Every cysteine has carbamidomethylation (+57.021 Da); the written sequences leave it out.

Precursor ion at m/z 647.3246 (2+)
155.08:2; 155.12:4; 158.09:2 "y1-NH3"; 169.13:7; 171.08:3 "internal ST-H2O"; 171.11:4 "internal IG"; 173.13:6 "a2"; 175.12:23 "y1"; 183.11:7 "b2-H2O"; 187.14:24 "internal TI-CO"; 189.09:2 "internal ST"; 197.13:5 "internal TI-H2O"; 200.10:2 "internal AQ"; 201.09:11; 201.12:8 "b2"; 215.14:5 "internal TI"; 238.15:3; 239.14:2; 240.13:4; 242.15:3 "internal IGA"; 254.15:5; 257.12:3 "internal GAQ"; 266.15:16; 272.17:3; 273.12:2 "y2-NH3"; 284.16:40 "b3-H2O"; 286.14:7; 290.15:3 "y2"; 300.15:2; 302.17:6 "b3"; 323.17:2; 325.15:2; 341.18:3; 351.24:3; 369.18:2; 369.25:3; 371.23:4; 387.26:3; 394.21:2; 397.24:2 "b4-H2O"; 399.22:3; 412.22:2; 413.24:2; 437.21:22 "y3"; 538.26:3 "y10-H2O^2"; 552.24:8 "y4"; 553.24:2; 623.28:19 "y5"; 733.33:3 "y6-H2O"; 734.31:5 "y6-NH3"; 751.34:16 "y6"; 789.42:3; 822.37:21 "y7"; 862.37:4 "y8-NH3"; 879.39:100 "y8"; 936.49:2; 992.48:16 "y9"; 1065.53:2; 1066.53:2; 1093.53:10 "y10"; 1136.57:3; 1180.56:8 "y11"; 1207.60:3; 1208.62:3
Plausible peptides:
* LSTIGAQADFDR (prob. 0.99)
Modified residues: none
Theoretical neutral mass: 1292.6361 Da
Matched intensity: 77%
Protein: Uroporphyrinogen decarboxylase (hemE, Q5LMB5)
Residues: 97-108

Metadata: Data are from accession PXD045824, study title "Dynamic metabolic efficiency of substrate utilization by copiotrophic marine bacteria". Species listed for the study: Alteromonas macleodii and Ruegeria pomeroyi DSS-3. Conditions of this sample: strain: DSS-3; material: cells; medium: acetate. Enzyme: trypsin. Acquired on Orbitrap Fusion.